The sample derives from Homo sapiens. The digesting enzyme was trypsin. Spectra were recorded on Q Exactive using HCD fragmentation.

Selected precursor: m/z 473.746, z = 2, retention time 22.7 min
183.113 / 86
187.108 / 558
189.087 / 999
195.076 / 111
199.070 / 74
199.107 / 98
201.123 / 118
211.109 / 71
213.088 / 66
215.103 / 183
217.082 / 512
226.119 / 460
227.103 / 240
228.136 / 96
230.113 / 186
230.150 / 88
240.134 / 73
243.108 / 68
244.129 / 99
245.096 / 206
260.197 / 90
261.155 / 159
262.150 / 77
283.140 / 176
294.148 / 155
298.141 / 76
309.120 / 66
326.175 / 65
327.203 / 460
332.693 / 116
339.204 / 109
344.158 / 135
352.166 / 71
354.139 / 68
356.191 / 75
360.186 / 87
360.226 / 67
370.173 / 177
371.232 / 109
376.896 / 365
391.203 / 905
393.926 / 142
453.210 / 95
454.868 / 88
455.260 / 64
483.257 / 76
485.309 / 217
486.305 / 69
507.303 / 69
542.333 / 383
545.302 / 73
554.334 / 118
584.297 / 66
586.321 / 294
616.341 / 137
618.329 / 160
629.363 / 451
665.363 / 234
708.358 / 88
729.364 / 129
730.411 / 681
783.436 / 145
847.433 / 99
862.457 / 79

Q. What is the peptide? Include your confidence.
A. SETSGPQIK
Match probability: 0.99

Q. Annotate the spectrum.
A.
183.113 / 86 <none>
187.108 / 558 <none>
189.087 / 999 <a2>
195.076 / 111 <none>
199.070 / 74 <b2-H2O>
199.107 / 98 <none>
201.123 / 118 <none>
211.109 / 71 <none>
213.088 / 66 <none>
215.103 / 183 <none>
217.082 / 512 <b2>
226.119 / 460 <none>
227.103 / 240 <none>
228.136 / 96 <none>
230.113 / 186 <none>
230.150 / 88 <none>
240.134 / 73 <none>
243.108 / 68 <none>
244.129 / 99 <none>
245.096 / 206 <none>
260.197 / 90 <y2>
261.155 / 159 <none>
262.150 / 77 <none>
283.140 / 176 <int. GPQ>
294.148 / 155 <none>
298.141 / 76 <none>
309.120 / 66 <none>
326.175 / 65 <none>
327.203 / 460 <none>
332.693 / 116 <none>
339.204 / 109 <int. PQI>
344.158 / 135 <none>
352.166 / 71 <none>
354.139 / 68 <none>
356.191 / 75 <none>
360.186 / 87 <none>
360.226 / 67 <none>
370.173 / 177 <int. SGPQ>
371.232 / 109 <y3-NH3>
376.896 / 365 <none>
391.203 / 905 <none>
393.926 / 142 <none>
453.210 / 95 <none>
454.868 / 88 <none>
455.260 / 64 <none>
483.257 / 76 <none>
485.309 / 217 <y4>
486.305 / 69 <none>
507.303 / 69 <none>
542.333 / 383 <y5>
545.302 / 73 <none>
554.334 / 118 <none>
584.297 / 66 <none>
586.321 / 294 <none>
616.341 / 137 <none>
618.329 / 160 <none>
629.363 / 451 <y6>
665.363 / 234 <none>
708.358 / 88 <none>
729.364 / 129 <none>
730.411 / 681 <y7>
783.436 / 145 <none>
847.433 / 99 <none>
862.457 / 79 <none>

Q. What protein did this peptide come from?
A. Nuclear migration protein nudC (NUDC, Q9Y266), residues 97 to 105.